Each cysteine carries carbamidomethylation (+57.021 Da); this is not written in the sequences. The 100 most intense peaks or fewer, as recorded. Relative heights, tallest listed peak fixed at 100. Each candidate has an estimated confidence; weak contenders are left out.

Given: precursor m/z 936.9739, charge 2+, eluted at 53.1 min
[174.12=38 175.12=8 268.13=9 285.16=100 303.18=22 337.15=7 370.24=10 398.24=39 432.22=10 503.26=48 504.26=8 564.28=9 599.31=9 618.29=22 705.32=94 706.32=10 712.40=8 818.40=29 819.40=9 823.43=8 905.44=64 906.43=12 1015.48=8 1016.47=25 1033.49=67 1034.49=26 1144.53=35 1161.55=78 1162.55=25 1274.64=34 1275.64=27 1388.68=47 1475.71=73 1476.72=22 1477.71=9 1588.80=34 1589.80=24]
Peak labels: y1 = 175.12; b2-NH3 = 268.13; b2 = 285.16; y2 = 303.18; a3 = 370.24; b3 = 398.24; y3 = 432.22; y4 = 503.26; y4+i = 504.26; b5 = 599.31; y5 = 618.29; y6 = 705.32; y6+i = 706.32; b6 = 712.40; y7 = 818.40; y7+i = 819.40; b7-NH3 = 823.43; y8 = 905.44; y8+i = 906.43; y9-H2O = 1015.48; y9-NH3 = 1016.47; y9 = 1033.49; y9+i = 1034.49; y10-NH3 = 1144.53; y10 = 1161.55; y10+i = 1162.55; y11 = 1274.64; y11+i = 1275.64; y12 = 1388.68; y13 = 1475.71; y13+i = 1476.72; y13+2i = 1477.71; y14 = 1588.80; y14+i = 1589.80
Interpretation: K(fo)QISNLQQSISDAEQR
Probability correct: 45%
Close rivals: (fo)-KQISNLQQSISDAEQR, probability 45%
Positional isomers that this scan does not fully resolve.
Protein: Keratin, type II cytoskeletal 1 (KRT1, P04264) | Observed mass: 1871.933 Da

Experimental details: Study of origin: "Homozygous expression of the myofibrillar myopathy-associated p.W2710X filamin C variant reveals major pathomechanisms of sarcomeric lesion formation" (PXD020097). The material is from Mus musculus. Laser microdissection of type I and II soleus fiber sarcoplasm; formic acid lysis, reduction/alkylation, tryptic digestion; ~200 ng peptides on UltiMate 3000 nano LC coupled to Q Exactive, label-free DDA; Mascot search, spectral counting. Sample conditions: material: soleus muscle fiber sarcoplasm, laser-microdissected; extract: tryptic digest. Proteolytic enzyme: trypsin. Instrument used: Q Exactive.